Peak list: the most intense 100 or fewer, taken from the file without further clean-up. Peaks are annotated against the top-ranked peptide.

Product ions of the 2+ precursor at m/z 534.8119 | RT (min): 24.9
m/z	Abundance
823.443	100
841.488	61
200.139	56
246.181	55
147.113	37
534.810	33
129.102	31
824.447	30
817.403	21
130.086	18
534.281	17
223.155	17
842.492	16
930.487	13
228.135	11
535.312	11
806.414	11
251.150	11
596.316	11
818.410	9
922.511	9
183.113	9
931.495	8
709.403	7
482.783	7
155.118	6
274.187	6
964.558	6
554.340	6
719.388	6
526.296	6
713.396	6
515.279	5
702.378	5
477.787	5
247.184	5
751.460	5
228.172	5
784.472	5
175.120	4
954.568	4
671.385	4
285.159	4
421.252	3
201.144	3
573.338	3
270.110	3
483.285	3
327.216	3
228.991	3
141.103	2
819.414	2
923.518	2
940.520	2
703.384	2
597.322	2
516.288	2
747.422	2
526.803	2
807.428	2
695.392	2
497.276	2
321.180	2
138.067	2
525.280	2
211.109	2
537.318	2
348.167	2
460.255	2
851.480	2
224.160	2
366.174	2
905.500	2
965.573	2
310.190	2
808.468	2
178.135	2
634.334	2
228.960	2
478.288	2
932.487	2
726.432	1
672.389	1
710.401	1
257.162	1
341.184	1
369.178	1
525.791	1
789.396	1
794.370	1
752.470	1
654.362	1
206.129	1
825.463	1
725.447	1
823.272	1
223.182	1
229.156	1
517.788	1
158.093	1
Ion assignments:
m/z 823.443: b8
m/z 841.488: y8
m/z 200.139: a2
m/z 246.181: y2
m/z 147.113: y1
m/z 534.810: precursor(2+)
m/z 129.102: y1-H2O
m/z 824.447: b8 M+1
m/z 130.086: y1-NH3
m/z 842.492: y8 M+1
m/z 228.135: b2
m/z 535.312: precursor(2+) M+1
m/z 806.414: b8-NH3
m/z 922.511: b9
m/z 554.340: b5
m/z 526.296: precursor-NH3(2+)
m/z 515.279: y5
m/z 477.787: y9(2+)
m/z 247.184: y2 M+1
m/z 228.172: y2-H2O
m/z 784.472: y7
m/z 954.568: y9
m/z 671.385: y6
m/z 285.159: b3
m/z 421.252: y8(2+)
m/z 201.144: a2 M+1
m/z 270.110: int. PGD
m/z 327.216: int. GLR
m/z 923.518: b9 M+1
m/z 516.288: y5 M+1
m/z 497.276: y5-H2O
m/z 211.109: b2-NH3
m/z 537.318: b5-NH3
m/z 905.500: b9-NH3
m/z 478.288: y9(2+) M+1
m/z 672.389: y6 M+1
m/z 257.162: a3
m/z 369.178: int. PGDV
m/z 654.362: y6-NH3
m/z 229.156: y2-NH3
Peptide: NLGLRPGDVK
Certainty: 0.99
Mods: none
Explained intensity: 69%
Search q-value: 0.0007
Neutral mass: 1067.609 Da
Further peaks fit a co-eluting peptide: HLDEIGEVR [z=2] - y1 175.120, b2 251.150, y2 274.187, y4 460.255, y5 573.338, y6 702.378, b7 794.370, y7 817.403, y8 930.487

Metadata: Experimental condition: organism: Metallosphaera javensis and Candidatus Micrarchaeota ARM-1; material: whole cells; treatment: co-culture with symbiont ARM-1. The digesting enzyme was trypsin. Setup: Orbitrap Exploris 480, HCD.